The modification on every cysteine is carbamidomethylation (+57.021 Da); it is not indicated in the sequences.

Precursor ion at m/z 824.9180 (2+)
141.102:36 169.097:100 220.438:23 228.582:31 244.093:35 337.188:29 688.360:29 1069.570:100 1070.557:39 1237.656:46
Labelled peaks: internal-PA-CO (141.102), internal-PA (169.097), b2 (244.093), internal-PAPA (337.188), y8 (688.360), y13 (1069.570), y15 (1237.656)
Assignment: NEPAPAPAAAAPASSGAAK
Confidence in the match: 60%
Precursor neutral mass: 1647.821 Da

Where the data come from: The sample under study is from Caenorhabditis elegans. The study asks how C. elegans encodes a learned salt concentration, and seeks neuronal targets of the kinase PKC-1. Neuron-specific proteins were biotinylated by pan-neuronal TurboID and enriched with streptavidin. Total and phosphopeptide profiles were then compared between pkc-1 loss-of-function mutants and worms expressing gain-of-function pkc-1 pan-neuronally, in triplicate. Sample details: material: whole animals, neuronal proteins labelled by TurboID; genotype: pan-neuronal pkc-1(A160E) gain of function; pan-neuronal TurboID; time: young adult; extract: streptavidin-enriched proteins, total peptides. The protein sample was treated with trypsin for digestion. Mass spectrometer: Q Exactive HF. Fragmentation method: HCD.